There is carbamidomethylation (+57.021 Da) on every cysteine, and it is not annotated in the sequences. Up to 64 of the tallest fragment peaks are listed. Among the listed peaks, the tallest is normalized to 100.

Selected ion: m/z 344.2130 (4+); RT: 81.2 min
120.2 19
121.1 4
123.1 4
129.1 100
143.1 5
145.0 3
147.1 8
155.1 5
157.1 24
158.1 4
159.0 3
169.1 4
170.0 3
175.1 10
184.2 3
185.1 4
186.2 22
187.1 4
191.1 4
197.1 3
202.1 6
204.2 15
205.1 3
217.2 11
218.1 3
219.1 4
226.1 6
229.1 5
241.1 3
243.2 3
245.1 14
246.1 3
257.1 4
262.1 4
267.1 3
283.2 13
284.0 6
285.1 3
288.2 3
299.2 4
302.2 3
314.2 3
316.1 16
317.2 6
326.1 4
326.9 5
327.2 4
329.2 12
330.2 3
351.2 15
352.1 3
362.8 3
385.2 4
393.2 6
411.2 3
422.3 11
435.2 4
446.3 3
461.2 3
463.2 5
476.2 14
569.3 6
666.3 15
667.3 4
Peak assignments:
- y1 +K, 147.1
- y2 +G, 204.2
- y3 +F, 351.2
- y4 +A, 422.3
- y5 +F, 569.3
- y6 +P, 666.3
- b2 +LA, 185.1
- y1-H2O, 129.1
- y2-H2O, 186.2
- a2, 157.1
- imm. F, 120.2
- y3 M+1, 352.1
- y6 M+1, 667.3
Best match: LAIKPGKPFAFGK
Match confidence: 0.99
Chemical formula: C68H108N16O14 | Calculated mass: 1372.8231 Da | Precursor error: -0.1 ppm | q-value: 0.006 | From protein: Molybdopterin molybdenumtransferase (moeA, P12281) | Protein's organism: Escherichia coli | Residues whose order the peaks leave open: L1-A2, I3-K7

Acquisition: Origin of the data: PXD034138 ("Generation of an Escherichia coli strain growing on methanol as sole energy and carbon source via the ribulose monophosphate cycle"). The origin of the sample is Escherichia coli. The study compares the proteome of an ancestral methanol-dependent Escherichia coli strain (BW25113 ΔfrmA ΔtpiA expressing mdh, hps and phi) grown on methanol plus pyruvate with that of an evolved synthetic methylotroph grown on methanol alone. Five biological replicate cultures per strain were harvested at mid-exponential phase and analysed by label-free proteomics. Conditions of this sample: material: cells. Protease used: trypsin. MS/MS acquired on Orbitrap Fusion Lumos. The fragment scans are low resolution (about ±0.5 m/z).